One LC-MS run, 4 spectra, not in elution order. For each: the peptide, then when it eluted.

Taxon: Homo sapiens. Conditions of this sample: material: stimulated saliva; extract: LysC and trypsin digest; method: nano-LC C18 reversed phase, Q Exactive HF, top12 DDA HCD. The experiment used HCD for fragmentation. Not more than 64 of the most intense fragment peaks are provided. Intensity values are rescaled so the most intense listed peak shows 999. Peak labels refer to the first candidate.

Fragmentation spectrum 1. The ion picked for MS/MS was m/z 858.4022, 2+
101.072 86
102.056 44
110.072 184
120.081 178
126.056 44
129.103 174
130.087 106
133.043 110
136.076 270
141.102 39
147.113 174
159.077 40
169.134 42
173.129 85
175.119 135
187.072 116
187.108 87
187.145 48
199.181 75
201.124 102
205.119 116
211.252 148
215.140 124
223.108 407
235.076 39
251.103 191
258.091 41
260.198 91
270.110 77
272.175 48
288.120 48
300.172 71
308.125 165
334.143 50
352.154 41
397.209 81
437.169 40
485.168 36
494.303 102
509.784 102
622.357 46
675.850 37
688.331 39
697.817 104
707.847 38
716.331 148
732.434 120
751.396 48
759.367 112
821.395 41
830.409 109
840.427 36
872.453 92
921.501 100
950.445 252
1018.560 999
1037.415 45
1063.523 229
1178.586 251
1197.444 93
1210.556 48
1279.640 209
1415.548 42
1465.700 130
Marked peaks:
- 101.07: imm(Q)
- 102.06: imm(E)
- 129.10: y(1)-H2O
- 130.09: y(1)-NH3
- 133.04: imm(C(cam))
- 136.08: imm(Y)
- 147.11: y(1)
- 159.08: internal GE-CO
- 187.07: internal GE
- 223.11: a(2)
- 251.10: b(2)
- 258.09: internal C[Carbamidomethyl]P
- 260.20: y(2)
- 270.11: internal GET-H2O
- 288.12: internal GET
- 308.13: b(3)
- 397.21: internal PGLE
- 437.17: b(4)
- 494.30: y(4)
- 509.78: y(9)^2
- 622.36: y(5)
- 688.33: internal PGLEQY
- 751.40: y(6)
- 921.50: y(8)
- 1018.56: y(9)
- 1178.59: y(10)
- 1279.64: y(11)
- 1465.70: y(13)
First choice: SYGETC[Carbamidomethyl]PGLEQYAIK [99%]
Elution time: 99.5 minutes

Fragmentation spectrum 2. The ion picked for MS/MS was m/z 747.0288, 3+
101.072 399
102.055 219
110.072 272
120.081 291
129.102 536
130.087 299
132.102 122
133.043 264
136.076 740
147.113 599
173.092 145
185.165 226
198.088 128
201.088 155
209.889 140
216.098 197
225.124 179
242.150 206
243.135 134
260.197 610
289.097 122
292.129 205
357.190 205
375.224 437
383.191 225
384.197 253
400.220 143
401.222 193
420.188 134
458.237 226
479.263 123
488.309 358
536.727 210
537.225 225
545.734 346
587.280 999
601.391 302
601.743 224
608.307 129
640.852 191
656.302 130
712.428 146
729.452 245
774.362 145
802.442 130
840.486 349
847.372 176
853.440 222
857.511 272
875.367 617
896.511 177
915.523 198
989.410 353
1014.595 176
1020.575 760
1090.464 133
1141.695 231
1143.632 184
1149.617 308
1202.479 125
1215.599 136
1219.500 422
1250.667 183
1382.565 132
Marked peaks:
- 101.07: imm(Q)
- 102.06: imm(E)
- 129.10: y(1)-H2O
- 130.09: y(1)-NH3
- 133.04: imm(C(cam))
- 136.08: imm(Y)
- 147.11: y(1)
- 173.09: internal AE-CO
- 198.09: internal NT-H2O
- 201.09: internal AE
- 216.10: internal NT
- 242.15: internal QL
- 260.20: y(2)
- 289.10: internal C[Carbamidomethyl]Q
- 292.13: internal YQ
- 357.19: b(3)
- 375.22: y(3)
- 420.19: internal YQQ
- 458.24: b(4)
- 488.31: y(4)
- 536.73: b(9)-H2O^2
- 537.23: b(9)-NH3^2
- 545.73: b(9)^2
- 587.28: b(5)
- 601.39: y(5)
- 601.74: b(10)-NH3^2
- 712.43: y(6)-NH3
- 729.45: y(6)
- 840.49: y(7)-NH3
- 847.37: a(7)
- 857.51: y(7)
- 875.37: b(7)
- 989.41: b(8)
- 1020.58: y(8)
- 1090.46: b(9)
- 1149.62: y(9)
- 1202.48: b(10)-NH3
- 1219.50: b(10)
- 1250.67: y(10)
- 1382.57: b(11)
First choice: RAETEC[Carbamidomethyl]QNTEYQQLLDIK [99%]
Elution time: 105.4 minutes

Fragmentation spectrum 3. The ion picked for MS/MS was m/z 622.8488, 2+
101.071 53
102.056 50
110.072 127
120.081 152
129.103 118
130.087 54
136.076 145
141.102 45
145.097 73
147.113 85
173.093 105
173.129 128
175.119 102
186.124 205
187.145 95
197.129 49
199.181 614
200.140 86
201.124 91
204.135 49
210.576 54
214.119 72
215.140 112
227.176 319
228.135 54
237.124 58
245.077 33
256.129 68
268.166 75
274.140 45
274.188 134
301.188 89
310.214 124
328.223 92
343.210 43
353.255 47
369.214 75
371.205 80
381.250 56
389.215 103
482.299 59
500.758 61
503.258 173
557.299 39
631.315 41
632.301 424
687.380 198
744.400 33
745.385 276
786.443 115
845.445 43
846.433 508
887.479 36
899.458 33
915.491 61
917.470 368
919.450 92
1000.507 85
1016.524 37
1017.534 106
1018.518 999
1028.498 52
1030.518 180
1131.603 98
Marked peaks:
- 102.06: imm(E)
- 145.10: internal TA-CO
- 173.09: internal TA
- 187.15: internal LT-CO
- 197.13: internal LT-H2O
- 199.18: a(2)
- 215.14: internal LT
- 227.18: b(2)
- 256.13: internal TAT-H2O
- 274.14: internal TAT
- 274.19: y(2)
- 310.21: b(3)-H2O
- 328.22: b(3)
- 371.21: y(3)-H2O
- 381.25: b(4)-H2O
- 389.22: y(3)
- 482.30: b(5)-H2O
- 500.76: y(9)-H2O^2
- 503.26: y(4)
- 557.30: y(10)-H2O^2
- 632.30: y(5)
- 745.39: y(6)
- 846.43: y(7)
- 899.46: y(8)-H2O
- 917.47: y(8)
- 1000.51: y(9)-H2O
- 1018.52: y(9)
- 1131.60: y(10)
First choice: ILTATIENN[Deamidated]RV [95%]
Elution time: 89.7 minutes

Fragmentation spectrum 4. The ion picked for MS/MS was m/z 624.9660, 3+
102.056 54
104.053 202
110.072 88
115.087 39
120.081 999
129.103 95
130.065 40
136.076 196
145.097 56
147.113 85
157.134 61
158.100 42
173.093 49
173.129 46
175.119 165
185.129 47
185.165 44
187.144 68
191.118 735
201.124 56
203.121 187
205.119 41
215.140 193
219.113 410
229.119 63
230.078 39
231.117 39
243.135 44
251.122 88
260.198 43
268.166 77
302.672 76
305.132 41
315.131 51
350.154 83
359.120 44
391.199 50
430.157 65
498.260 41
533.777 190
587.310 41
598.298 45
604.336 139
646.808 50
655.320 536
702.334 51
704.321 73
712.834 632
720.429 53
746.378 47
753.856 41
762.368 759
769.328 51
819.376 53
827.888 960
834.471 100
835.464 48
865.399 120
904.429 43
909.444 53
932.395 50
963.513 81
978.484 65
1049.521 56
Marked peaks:
- 102.06: imm(E)
- 104.05: imm(M)
- 120.08: imm(F)
- 136.08: imm(Y)
- 157.13: internal AI-CO
- 175.12: y(1)
- 185.13: internal AI
- 191.12: a(2)
- 201.12: internal DI-CO
- 203.12: internal MV-CO
- 219.11: b(2)
- 229.12: internal DI
- 230.08: internal DN
- 231.12: internal MV
- 302.67: y(4)^2
- 315.13: internal NEA
- 350.15: b(3)
- 359.12: internal DNE
- 430.16: internal DNEA
- 498.26: y(7)^2
- 533.78: y(8)^2
- 587.31: y(4)-NH3
- 598.30: y(9)^2
- 604.34: y(4)
- 646.81: y(10)-NH3^2
- 655.32: y(10)^2
- 702.33: y(5)-NH3
- 704.32: y(11)-NH3^2
- 712.83: y(11)^2
- 753.86: y(12)-NH3^2
- 762.37: y(12)^2
- 819.38: y(13)-NH3^2
- 827.89: y(13)^2
- 865.40: y(6)-NH3
- 978.48: y(7)-NH3
- 1049.52: y(8)-NH3
First choice: AFMVDNEAIYDIC[Carbamidomethyl]RR [99%]
Elution time: 118.8 minutes